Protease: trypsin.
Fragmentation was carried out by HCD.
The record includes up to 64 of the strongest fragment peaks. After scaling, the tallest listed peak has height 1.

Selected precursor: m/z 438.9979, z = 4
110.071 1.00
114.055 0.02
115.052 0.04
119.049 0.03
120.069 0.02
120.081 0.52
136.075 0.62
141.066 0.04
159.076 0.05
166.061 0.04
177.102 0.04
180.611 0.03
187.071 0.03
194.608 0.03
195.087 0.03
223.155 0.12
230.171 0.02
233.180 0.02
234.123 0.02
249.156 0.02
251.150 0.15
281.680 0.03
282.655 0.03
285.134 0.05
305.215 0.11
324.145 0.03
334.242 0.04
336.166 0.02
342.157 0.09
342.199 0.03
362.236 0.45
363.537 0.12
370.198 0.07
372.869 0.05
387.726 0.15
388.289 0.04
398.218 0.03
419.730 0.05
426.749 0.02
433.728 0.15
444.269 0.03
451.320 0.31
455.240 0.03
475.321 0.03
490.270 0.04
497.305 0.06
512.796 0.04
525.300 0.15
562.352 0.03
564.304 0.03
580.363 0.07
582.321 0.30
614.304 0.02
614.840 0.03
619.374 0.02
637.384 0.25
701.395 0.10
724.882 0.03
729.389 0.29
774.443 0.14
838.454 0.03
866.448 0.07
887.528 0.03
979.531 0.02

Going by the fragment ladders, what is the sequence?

With m/z 438.9979 and charge 4+, the precursor has a neutral mass of 1751.962 Da.

y series from the C-terminal end, starting value H2O + H+ (19.018):
y1 451.320: +432.302 = K(+304.21)
y2 580.363: +129.043 = E
y3 637.384: +57.021 = G
y4 774.443: +137.059 = H
y5 887.528: +113.085 = L/I
From the final y ion to the whole peptide (MH+): 865.44 = an unresolved gap

From the N-terminus, the b series, with one proton (1.007) as its origin:
b1 362.236: +361.229 = G with the terminal +304.21
b2 525.300: +163.064 = Y
b3 582.321: +57.021 = G
b4 729.389: +147.068 = F
b5 866.448: +137.059 = H
b6 979.531: +113.083 = L/I

It matches (+304.21)-GYGFHLHGEK(+304.21), which is 1751.960 Da by calculation. The steps do not tell L from I, so the letters chosen there are not shown by the ladders.

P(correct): 99%
Fragment ions:
* 451.320 = y1 +K(+304.21)
* 580.363 = y2 +E
* 637.384 = y3 +G
* 774.443 = y4 +H
* 387.726 = y4(2+)
* 887.528 = y5 +L
* 444.269 = y5(2+)
* 512.796 = y6(2+) +H
* 342.199 = y6(3+)
* 614.840 = y8(2+) +GF
* 362.236 = b1 +(+304.21)-G
* 525.300 = b2 +Y
* 582.321 = b3 +G
* 729.389 = b4 +F
* 866.448 = b5 +H
* 433.728 = b5(2+)
* 979.531 = b6 +L
* 490.270 = b6(2+)
* 372.869 = b7(3+) +H
* 562.352 = y2-H2O
* 281.680 = y2-H2O(2+)
* 619.374 = y3-H2O
* 334.242 = a1
* 497.305 = a2
* 701.395 = a4
* 838.454 = a5
* 159.076 = internal GE-CO
* 187.071 = internal GE
* 195.087 = internal HG
* 223.155 = internal HL-CO
* 251.150 = internal HL
* 285.134 = internal FH
* 342.157 = internal GFH
* 398.218 = internal FHL
* 455.240 = internal GFHL
* 110.071 = Imm-H
* 120.081 = Imm-F
* 136.075 = Imm-Y
* 305.215 = intact tag